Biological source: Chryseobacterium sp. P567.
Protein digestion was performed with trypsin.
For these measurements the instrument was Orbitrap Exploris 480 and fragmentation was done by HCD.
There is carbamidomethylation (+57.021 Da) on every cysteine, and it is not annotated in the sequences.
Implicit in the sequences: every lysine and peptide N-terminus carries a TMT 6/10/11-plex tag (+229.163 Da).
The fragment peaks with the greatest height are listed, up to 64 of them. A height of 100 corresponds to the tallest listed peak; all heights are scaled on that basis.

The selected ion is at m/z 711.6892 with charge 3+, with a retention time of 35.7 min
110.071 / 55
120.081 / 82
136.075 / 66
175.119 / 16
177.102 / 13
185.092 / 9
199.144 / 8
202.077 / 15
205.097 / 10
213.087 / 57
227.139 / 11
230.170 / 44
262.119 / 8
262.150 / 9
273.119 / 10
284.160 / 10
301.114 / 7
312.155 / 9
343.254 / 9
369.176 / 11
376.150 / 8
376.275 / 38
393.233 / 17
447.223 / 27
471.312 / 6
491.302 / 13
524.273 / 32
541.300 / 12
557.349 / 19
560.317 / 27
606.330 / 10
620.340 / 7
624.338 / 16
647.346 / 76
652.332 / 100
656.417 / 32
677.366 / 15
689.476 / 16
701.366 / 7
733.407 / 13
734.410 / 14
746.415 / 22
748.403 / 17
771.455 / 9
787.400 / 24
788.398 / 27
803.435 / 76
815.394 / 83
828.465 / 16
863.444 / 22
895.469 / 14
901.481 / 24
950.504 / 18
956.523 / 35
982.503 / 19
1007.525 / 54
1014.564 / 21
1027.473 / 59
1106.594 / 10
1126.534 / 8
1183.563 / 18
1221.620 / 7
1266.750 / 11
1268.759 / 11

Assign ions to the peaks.
175.119 is y1 +R | 262.150 is y2 +S | 560.317 is y5 +GQI | 647.346 is y6 +S | 746.415 is y7 +V | 803.435 is y8 +G | 950.504 is y9 +F | 1007.525 is y10 +G | 1106.594 is y11 +V | 1221.620 is y12 +D | 393.233 is b1 +Y | 524.273 is b2 +M | 652.332 is b3 +Q | 815.394 is b4 +Y | 1027.473 is b6 +PD | 1126.534 is b7 +V | 1183.563 is b8 +G | 624.338 is a3 | 787.400 is a4 | 177.102 is internal-GF-28 | 185.092 is internal-PD-28 | 205.097 is internal-GF | 213.087 is internal-PD | 262.119 is internal-GFG | 273.119 is internal-SGQ | 312.155 is internal-PDV | 369.176 is internal-PDVG | 376.150 is internal-YPD | 120.081 is immonium F | 136.075 is immonium Y | 230.170 is tag ion

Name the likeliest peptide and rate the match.
1) YMQYPDVGFGVSGQISR [very high]

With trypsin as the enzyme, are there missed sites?
Count: 0.